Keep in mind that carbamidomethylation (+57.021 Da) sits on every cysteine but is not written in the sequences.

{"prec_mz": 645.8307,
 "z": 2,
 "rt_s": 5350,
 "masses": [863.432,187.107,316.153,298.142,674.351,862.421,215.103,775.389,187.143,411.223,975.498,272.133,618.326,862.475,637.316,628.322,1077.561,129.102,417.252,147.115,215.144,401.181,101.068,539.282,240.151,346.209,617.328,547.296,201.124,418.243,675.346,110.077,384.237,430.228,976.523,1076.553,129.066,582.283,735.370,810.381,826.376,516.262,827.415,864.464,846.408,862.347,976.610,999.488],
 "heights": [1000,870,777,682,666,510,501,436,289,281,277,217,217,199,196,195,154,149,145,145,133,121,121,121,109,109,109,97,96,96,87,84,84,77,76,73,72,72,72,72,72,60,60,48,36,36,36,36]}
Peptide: DVTLSTGAQ(+0.98)AAQK
Probability correct: 95%
Bonds covered: 9 of 12; Neutral mass: 1289.647 Da; Residues whose order the peaks leave open: D1-V2, A8-Q9, A11-Q12
Peak annotations: a2 = 187.107 | b3 = 316.153 | b3-H2O = 298.142 | y7 = 674.351 | y9 = 862.421 | b2 = 215.103 | y8 = 775.389 | b4-H2O = 411.223 | y10 = 975.498 | prec-NH3++ = 637.316 | y1-H2O = 129.102 | y4 = 417.252 | y1 = 147.115 | y3 = 346.209 | y6 = 617.328 | int(VT) = 201.124 | y11 = 1076.553 | int(GA) = 129.066 | b5 = 516.262

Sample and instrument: Conditions of this sample: organism: Hordeum vulgare; material: seed embryo; extract: phosphopeptide enrichment (HAMMOC). The digesting enzyme was trypsin. The peptides were measured on TripleTOF 5600.